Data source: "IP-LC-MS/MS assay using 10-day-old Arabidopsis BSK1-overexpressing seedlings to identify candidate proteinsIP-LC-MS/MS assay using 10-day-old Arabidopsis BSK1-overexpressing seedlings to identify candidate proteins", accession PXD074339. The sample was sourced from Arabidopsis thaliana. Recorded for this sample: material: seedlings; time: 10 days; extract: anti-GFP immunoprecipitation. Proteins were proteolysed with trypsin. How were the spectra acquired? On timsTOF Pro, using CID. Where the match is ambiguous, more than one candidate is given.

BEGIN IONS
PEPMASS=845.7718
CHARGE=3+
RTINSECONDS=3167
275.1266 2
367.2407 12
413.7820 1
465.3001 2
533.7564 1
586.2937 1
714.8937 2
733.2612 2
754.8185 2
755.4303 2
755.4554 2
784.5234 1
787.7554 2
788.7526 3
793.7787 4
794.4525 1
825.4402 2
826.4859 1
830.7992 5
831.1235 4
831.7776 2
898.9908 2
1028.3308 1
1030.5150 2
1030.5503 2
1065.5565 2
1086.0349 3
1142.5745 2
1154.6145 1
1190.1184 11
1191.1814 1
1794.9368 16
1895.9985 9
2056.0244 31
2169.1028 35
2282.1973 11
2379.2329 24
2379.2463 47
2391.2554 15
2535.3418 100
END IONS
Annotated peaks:
m/z 826.4859: y(7)
m/z 1794.9368: y(16)
m/z 1895.9985: y(17)
m/z 2056.0244: y(18)
m/z 2169.1028: y(19)
m/z 2282.1973: y(20)
m/z 2379.2329: y(21)
m/z 1190.1184: y(21)++
m/z 367.2407: b(3)
m/z 2535.3418: precursor
Rank 1: [+57.0215]-VPIIC[+57.0215]TGNDFSTLYAPLIRDGR
Match confidence: 40%
Other possibilities: other (prob. 60%)